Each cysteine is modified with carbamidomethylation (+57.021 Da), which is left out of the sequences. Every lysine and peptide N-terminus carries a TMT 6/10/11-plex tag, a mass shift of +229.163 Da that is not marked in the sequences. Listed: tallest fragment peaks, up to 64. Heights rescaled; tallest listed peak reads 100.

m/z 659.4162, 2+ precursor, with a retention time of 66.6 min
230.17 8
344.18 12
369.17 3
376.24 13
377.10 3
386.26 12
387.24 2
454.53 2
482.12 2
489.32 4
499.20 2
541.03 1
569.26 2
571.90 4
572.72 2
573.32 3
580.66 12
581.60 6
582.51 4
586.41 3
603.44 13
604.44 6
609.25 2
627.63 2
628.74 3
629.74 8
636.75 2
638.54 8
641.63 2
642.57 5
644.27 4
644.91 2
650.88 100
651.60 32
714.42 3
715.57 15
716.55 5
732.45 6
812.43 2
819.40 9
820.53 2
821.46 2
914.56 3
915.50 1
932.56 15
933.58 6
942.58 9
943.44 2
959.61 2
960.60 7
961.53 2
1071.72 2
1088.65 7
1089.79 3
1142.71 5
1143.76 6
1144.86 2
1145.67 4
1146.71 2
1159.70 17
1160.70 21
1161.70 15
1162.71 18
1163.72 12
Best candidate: RTVENIK, 95%
Modifications: only the fixed ones | Precursor mass error: -0.3 ppm | Share of listed intensity explained: 43% | Backbone bonds with an ion: 5 of 6 | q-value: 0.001 | Species: Homo sapiens | Measured neutral mass: 1316.818 Da
Interpreted peaks:
230.17 8 n/a
344.18 12 n/a
369.17 3 n/a
376.24 13 y1
377.10 3 y1 M+1
386.26 12 b1
387.24 2 b1 M+1
454.53 2 n/a
482.12 2 n/a
489.32 4 y2
499.20 2 n/a
541.03 1 n/a
569.26 2 n/a
571.90 4 n/a
572.72 2 n/a
573.32 3 n/a
580.66 12 n/a
581.60 6 n/a
582.51 4 n/a
586.41 3 n/a
603.44 13 y3
604.44 6 y3 M+1
609.25 2 n/a
627.63 2 n/a
628.74 3 n/a
629.74 8 n/a
636.75 2 n/a
638.54 8 n/a
641.63 2 n/a
642.57 5 n/a
644.27 4 n/a
644.91 2 n/a
650.88 100 precursor-H2O++
651.60 32 n/a
714.42 3 y4-H2O
715.57 15 b4
716.55 5 b4 M+1
732.45 6 y4
812.43 2 b5-NH3
819.40 9 n/a
820.53 2 n/a
821.46 2 n/a
914.56 3 n/a
915.50 1 n/a
932.56 15 y6
933.58 6 y6 M+1
942.58 9 b6
943.44 2 b6 M+1
959.61 2 n/a
960.60 7 n/a
961.53 2 n/a
1071.72 2 n/a
1088.65 7 n/a
1089.79 3 n/a
1142.71 5 n/a
1143.76 6 n/a
1144.86 2 n/a
1145.67 4 n/a
1146.71 2 n/a
1159.70 17 n/a
1160.70 21 n/a
1161.70 15 n/a
1162.71 18 n/a
1163.72 12 n/a

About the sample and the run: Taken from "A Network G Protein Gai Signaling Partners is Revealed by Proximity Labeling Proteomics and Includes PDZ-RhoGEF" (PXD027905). Sample source (organism): Homo sapiens. Enzyme used for proteolysis: trypsin. Instrument and fragmentation method: Orbitrap Fusion, CID. MS2 resolution: low (0.5 m/z tolerance).